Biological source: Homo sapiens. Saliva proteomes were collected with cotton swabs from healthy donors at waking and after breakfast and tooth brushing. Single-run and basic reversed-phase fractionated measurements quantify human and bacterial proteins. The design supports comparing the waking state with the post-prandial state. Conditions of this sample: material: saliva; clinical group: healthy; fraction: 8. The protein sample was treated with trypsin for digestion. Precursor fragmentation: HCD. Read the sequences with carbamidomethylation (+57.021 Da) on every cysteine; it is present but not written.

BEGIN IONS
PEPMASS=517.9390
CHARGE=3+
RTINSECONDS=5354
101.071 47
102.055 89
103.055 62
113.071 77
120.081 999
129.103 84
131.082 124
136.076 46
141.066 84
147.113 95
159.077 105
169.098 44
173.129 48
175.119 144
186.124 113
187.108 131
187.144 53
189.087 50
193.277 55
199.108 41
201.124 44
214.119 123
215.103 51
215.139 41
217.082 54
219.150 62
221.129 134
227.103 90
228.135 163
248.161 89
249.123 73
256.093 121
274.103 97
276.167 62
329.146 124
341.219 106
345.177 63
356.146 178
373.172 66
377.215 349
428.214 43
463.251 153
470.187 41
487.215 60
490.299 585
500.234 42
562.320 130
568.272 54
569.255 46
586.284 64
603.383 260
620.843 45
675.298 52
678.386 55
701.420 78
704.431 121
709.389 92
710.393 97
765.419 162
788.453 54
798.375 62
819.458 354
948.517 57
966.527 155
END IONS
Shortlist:
1) GTDVNVFN[+0.9840]TILTTR [0.99]
Elemental formula: C67H110N18O24; Calculated mass: 1550.7940 Da; Intensity explained: 64%; Bonds covered: 12 of 13; From protein: Annexin A1 (ANXA1, P04083); Species: Homo sapiens; Residues whose order the peaks leave open: G1-T2
Matched peaks:
- 175.12: y1
- 276.17: y2
- 377.22: y3
- 490.30: y4
- 603.38: y5
- 704.43: y6
- 819.46: y7
- 966.53: y8
- 159.08: b2
- 274.10: b3
- 373.17: b4
- 487.22: b5
- 586.28: b6
- 948.52: y8-H2O
- 141.07: b2-H2O
- 256.09: b3-H2O
- 470.19: b5-NH3
- 568.27: b6-H2O
- 569.26: b6-NH3
- 131.08: a2
- 345.18: a4
- 186.12: int. VN-CO
- 187.11: int. DV-CO
- 187.14: int. TI-CO
- 189.09: int. TD-CO
- 214.12: int. VN
- 215.10: int. DV
- 215.14: int. TI
- 217.08: int. TD
- 329.15: int. DVN
- 428.21: int. DVNV
- 120.08: imm(F)